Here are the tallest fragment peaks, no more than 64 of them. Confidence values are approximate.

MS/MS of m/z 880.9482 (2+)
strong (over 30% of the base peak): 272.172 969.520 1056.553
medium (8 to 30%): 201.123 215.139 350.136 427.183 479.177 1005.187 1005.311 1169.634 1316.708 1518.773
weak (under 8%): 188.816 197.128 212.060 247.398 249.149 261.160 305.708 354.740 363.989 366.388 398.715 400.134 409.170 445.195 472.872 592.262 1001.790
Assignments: 272.172 -> y2 +PR, 969.520 -> y8, 1056.553 -> y9 +S, 1169.634 -> y10 +L, 1316.708 -> y11 +F, 1518.773 -> y13 +SD, 445.195 -> b4, 592.262 -> b5 +F, 427.183 -> b4-H2O, 215.139 -> a2, 201.123 -> internal IS, 261.160 -> internal FL, 350.136 -> internal SDF
Suggested sequence: EISDFLSPMLQLDPR - very likely, 90%
PTMs: none
Elemental formula: C78H125N19O25S
Calculated mass: 1759.8815 Da
Share of listed intensity explained: 75%
Backbone bonds with an ion: 6 of 14
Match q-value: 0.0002
Taxon: Saccharomyces cerevisiae
Observed mass: 1759.882 Da

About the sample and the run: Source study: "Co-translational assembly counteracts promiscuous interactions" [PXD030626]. The analysed material came from Saccharomyces cerevisiae. Conditions of this sample: material: affinity pull-down eluate. Protein digestion was performed with trypsin. MS/MS acquired on Orbitrap Fusion Lumos. The peak lists were processed by MaxQuant, which moves fragments of known charge to their 1+ m/z.